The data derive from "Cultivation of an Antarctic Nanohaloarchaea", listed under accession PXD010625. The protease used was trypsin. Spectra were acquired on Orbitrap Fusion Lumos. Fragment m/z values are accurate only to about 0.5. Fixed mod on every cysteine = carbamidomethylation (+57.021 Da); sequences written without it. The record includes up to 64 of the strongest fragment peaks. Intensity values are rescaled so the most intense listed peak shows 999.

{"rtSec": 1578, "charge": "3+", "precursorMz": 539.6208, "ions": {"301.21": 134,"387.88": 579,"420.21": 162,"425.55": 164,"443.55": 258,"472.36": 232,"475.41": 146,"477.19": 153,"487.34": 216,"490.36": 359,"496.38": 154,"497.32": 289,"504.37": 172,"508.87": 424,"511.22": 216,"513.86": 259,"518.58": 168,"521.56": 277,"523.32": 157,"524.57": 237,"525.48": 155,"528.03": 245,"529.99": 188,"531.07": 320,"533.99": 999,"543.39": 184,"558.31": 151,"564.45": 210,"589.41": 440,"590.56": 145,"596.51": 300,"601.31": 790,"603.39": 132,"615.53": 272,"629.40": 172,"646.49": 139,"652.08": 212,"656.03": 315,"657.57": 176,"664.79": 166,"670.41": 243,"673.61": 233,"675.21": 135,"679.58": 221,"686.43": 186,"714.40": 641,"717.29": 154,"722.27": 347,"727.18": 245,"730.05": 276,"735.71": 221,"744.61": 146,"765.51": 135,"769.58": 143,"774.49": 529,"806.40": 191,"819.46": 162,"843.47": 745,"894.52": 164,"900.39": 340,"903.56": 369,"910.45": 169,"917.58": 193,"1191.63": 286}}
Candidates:
  ERADELEGKVETLK [very high, 99%]
Modifications: none
Molecular formula: C68H117N19O26
Mass error: -0.7 ppm
Intensity explained: 46%
Observed mass: 1615.841 Da
Assigned peaks:
490.36 → y4
589.41 → y5
774.49 → y7
387.88 → y7 2+
903.56 → y8
508.87 → y9 2+
744.61 → y13 2+
601.31 → b5
301.21 → b5 2+
714.40 → b6
843.47 → b7
900.39 → b8
679.58 → b12 2+
670.41 → b12-H2O 2+
686.43 → a6
472.36 → b4 or y4-H2O
564.45 → b10 2+ or y10-H2O 2+
533.99 → p-H2O 3+
590.56 → y5 M+1